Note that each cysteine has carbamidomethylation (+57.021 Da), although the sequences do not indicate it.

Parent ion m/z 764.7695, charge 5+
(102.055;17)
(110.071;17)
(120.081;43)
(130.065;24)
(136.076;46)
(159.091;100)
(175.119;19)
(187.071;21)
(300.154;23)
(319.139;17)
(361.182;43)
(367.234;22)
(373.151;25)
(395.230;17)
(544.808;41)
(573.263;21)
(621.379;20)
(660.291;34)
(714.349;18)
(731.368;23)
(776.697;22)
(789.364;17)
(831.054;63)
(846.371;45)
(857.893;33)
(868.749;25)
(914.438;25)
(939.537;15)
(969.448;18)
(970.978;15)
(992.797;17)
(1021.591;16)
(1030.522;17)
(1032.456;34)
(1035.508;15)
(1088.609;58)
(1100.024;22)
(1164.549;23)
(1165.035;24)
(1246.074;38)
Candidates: {"EGIIFNGIADWLYEEELLHSHIAHWWSPDGER": "confident, 99%"}
Molecular formula: C177H247N45O51 | Calculated monoisotopic mass: 3818.8118 Da | Matched intensity: 79% | Organism: Mus musculus | Observed mass: 3818.811 Da | Order not shown by the fragments: E1-G2, I4-G7, A9-D10, S20-H24, P28-D29, G30-E31
Fragment assignments: y1 175.12; y3 361.18; y5 573.26; y6 660.29; y7 846.37; y8 1032.46; y13++ 789.36; y14++ 857.89; y15++ 914.44; y16++ 970.98; y17++ 1035.51; y18++ 1100.02; y19++ 1164.55; y19+++ 776.70; y20++ 1246.07; y20+++ 831.05; y21+++ 868.75; y24+++ 992.80; b2 187.07; b3 300.15; b7 731.37; b10 1030.52; b4-H2O 395.23; b7-NH3 714.35; a1 102.06; FNG internal 319.14; ADW internal 373.15; immonium H 110.07; immonium F 120.08; immonium Y 136.08; immonium W 159.09

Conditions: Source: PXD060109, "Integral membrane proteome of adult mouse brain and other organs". Organism of origin: Mus musculus. The proteins were cleaved with trypsin.